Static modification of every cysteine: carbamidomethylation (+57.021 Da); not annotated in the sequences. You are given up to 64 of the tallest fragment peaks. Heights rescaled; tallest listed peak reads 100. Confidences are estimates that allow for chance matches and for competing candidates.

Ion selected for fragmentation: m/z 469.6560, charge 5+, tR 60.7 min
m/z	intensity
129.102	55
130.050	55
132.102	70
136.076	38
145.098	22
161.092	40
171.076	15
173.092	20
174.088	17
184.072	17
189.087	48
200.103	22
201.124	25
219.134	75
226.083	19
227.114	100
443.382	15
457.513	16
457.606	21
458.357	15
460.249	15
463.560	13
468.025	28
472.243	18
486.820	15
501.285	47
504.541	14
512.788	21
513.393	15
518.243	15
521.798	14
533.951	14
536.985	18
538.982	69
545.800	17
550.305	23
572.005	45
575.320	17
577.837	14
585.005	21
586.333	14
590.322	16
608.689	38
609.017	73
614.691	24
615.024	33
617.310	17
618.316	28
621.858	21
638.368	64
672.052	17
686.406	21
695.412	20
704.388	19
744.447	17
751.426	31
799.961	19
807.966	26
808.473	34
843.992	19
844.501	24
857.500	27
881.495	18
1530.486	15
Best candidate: [+42.0106]-SNSTAQVLMKKGKRGAAAYIHA
How sure: 0.90
PTMs: acetylation on the N-terminus | Elemental formula: C101H170N32O30S | Bond coverage: 10 of 21 | Source protein: E3 ubiquitin-protein ligase (LOC113498820, A0A7E5W2M6) | Position in protein: 2-23 | Taxon: Trichoplusia ni | Neutral mass: 2343.244 Da | Order not shown by the fragments: N2-S3, K11-I20, H21-A22
Fragment ions:
227.114	y2 +HA
621.858	y12++
457.606	y13+++ +K
751.426	y14++ +M
501.285	y14+++
807.966	y15++ +L
538.982	y15+++
857.500	y16++ +V
572.005	y16+++
614.691	y17+++ +Q
638.368	y18+++ +A
672.052	y19+++ +T
130.050	b1 +[+42.0106]-S
226.083	b2-H2O
200.103	GAA internal
136.076	Y immonium
615.024	y17+++ M+1
808.473	y15++ M+1

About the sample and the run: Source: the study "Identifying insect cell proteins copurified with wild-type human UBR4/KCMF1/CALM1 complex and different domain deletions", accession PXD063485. The sample was obtained from Trichoplusia ni. The sample: strain: High Five cells; material: purified recombinant human UBR4/KCMF1/CALM1 complex with copurified insect proteins; extract: HisTrap affinity and size-exclusion purification. enzyme=Asp-N. Run on Orbitrap Exploris 480, fragmented with HCD.